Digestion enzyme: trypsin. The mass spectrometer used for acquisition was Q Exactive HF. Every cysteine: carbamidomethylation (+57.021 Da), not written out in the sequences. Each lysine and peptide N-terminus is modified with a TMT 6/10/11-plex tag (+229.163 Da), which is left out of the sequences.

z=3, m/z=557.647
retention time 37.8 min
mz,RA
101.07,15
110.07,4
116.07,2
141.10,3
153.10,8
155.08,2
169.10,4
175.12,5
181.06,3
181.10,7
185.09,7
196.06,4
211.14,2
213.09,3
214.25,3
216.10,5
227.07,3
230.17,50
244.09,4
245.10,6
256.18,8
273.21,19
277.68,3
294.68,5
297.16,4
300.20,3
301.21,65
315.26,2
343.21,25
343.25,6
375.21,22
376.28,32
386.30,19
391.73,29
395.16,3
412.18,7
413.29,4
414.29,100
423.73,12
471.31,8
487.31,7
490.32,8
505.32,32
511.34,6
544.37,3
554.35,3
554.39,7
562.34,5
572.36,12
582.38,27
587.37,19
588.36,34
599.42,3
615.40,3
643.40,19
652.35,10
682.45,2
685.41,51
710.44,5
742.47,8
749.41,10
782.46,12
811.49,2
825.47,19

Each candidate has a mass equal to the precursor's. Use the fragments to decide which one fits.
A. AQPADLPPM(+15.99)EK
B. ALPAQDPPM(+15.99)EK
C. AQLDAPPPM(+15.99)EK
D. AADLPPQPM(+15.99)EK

B; ALPAQDPPM(+15.99)EK.

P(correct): 99%
Peak identities: Q immonium (101.07), internal PA-CO (141.10), internal PA (169.10), internal DP-CO (185.09), internal LP (211.14), internal DP (213.09), internal QD-CO (216.10), tag ion (230.17), internal QD (244.09), internal PM(+15.99) (245.10), a1 (273.21), internal PAQ (297.16), b1 (301.21), y4-CH4SO²⁺ (343.21), y4²⁺ (375.21), y1 (376.28), a2 (386.30), y5-CH4SO²⁺ (391.73), internal PAQD (412.18), b2 (414.29), y5²⁺ (423.73), y2-H2O (487.31), y2 (505.32), b3 (511.34), a4 (554.39), b4 (582.38), y3-CH4SO (588.36), y3 (652.35), a5 (682.45), y4-CH4SO (685.41), b5 (710.44), y4 (749.41), y5-CH4SO (782.46), b6 (825.47)